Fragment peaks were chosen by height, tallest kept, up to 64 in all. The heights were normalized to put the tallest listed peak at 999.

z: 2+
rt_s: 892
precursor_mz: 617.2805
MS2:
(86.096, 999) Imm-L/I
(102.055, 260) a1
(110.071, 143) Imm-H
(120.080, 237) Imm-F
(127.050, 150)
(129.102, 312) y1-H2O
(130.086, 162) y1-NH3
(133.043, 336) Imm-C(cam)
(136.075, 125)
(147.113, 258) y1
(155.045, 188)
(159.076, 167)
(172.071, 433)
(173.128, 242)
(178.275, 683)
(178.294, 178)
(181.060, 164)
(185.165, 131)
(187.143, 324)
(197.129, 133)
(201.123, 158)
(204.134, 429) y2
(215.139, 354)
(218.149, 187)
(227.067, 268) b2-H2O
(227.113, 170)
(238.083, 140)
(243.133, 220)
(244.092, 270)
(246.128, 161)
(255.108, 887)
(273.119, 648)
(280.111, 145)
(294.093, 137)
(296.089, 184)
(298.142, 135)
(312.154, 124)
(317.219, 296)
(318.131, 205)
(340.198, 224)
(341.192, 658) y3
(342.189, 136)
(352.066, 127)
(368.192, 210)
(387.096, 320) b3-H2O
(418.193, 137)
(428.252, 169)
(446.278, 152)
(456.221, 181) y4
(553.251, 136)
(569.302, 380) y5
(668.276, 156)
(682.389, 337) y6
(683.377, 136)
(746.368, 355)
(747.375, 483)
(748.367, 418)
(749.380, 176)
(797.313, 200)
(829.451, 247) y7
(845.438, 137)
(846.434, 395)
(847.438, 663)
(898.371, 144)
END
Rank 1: EDC[+57.0215]FILDHGK 99%
Mods: carbamidomethylation on C3 | Molecular formula: C53H80N14O18S | Mass error: -2.5 ppm | Share of listed intensity explained: 32% | Neutral mass: 1232.546 Da | Specificity: one end was not made by the enzyme

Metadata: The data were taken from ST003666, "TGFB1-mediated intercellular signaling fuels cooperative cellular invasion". The sample material stems from Homo sapiens. Recorded for this sample: material: conditioned medium; strain: follower subpopulation. Proteins were subjected to digestion with trypsin. MS2 spectra: HCD, acquired on Thermo Orbitrap Fusion Lumos Tribrid.